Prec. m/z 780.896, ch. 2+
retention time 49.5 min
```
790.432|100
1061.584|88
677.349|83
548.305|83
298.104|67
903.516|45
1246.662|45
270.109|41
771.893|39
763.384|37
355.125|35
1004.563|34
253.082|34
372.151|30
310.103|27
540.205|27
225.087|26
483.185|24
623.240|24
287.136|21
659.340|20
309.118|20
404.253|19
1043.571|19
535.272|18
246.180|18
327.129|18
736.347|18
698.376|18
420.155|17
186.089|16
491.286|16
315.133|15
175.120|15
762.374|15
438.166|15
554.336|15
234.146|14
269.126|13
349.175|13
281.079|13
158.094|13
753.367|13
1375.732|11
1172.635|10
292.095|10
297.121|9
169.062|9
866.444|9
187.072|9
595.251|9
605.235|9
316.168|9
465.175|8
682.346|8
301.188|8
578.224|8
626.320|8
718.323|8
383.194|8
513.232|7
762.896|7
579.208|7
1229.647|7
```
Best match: (cam)-QEGQGTIIEGSGTVK
Estimated probability: 20%
Not ruled out: QE(cam)GQGTIIEGSGTVK [10%]
Localization is not certain.
Observed mass: 1559.777 Da
Assignments, assuming the first: y2 (246.18) | y4 (404.25) | y5 (491.29) | y6 (548.31) | y7 (677.35) | y8 (790.43) | y9 (903.52) | y10 (1004.56) | y11 (1061.58) | y13 (1246.66) | y14 (1375.73) | b1 (186.09) | b2 (315.13) | b3 (372.15) | y7-H2O (659.34) | y11-H2O (1043.57) | y12-NH3 (1172.64) | y13-NH3 (1229.65) | b2-H2O (297.12) | b2-NH3 (298.10) | b3-NH3 (355.13) | b4-NH3 (483.19) | b5-NH3 (540.21) | b7-H2O (753.37) | b8-H2O (866.44) | a1 (158.09) | a2 (287.14) | parent-H2O++ (771.89) | internal EG-H2O (169.06) | internal EG (187.07)

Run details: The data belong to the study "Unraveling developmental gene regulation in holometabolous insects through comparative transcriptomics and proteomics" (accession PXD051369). The biological material was derived from Bombyx mori. Sample details: material: whole animal; time: egg, freshly laid (white); stage: egg. Protease: trypsin. MS/MS on Orbitrap Exploris 480, fragmentation by HCD.